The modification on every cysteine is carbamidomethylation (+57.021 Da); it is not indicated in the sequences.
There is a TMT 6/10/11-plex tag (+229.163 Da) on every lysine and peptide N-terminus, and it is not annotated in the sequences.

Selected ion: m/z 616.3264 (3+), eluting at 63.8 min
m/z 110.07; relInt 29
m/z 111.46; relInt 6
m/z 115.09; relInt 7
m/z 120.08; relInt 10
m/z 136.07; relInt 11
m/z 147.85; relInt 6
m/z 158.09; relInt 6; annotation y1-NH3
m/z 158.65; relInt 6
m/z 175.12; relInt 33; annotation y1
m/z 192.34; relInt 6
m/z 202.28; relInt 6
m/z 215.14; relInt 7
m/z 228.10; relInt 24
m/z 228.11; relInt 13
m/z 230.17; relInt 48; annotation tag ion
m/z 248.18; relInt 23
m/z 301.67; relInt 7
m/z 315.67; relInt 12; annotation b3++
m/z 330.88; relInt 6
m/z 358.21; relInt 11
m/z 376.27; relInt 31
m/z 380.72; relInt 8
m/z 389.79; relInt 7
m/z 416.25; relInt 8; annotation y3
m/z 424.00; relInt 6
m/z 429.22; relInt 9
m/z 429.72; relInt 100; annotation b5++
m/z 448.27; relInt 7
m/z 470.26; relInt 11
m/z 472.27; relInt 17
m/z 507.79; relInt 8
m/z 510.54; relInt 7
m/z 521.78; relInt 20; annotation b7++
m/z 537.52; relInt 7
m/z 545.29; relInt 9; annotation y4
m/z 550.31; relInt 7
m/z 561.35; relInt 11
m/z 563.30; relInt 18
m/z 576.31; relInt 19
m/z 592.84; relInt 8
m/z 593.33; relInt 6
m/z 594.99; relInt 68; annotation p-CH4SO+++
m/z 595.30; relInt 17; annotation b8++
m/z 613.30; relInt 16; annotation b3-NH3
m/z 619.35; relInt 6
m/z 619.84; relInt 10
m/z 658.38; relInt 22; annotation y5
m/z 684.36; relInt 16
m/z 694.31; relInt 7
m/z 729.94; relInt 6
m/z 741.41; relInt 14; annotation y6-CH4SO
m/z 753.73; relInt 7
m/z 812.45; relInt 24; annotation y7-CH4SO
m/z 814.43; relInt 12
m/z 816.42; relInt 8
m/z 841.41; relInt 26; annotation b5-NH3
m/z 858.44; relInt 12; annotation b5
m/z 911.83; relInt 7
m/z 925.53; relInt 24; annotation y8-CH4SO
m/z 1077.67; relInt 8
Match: DRELDIAM[Oxidation]IEQLR
Posterior probability: 0.99
Modifications: oxidation on M8 | Calculated mass: 1845.9821 Da | Precursor mass error: -13.4 ppm | Backbone bonds with an ion: 7 of 12 | From protein: Leucine-rich repeat and calponin homology domain-containing protein 1 (Lrch1, P62046) | Residues: 431-443 | Species: Mus musculus

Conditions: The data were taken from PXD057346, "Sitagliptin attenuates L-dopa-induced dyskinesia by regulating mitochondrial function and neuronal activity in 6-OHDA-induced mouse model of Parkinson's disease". Species: Mus musculus. Peptides were produced with trypsin as the protease. Fragmentation by HCD; spectra measured on Orbitrap Exploris 240.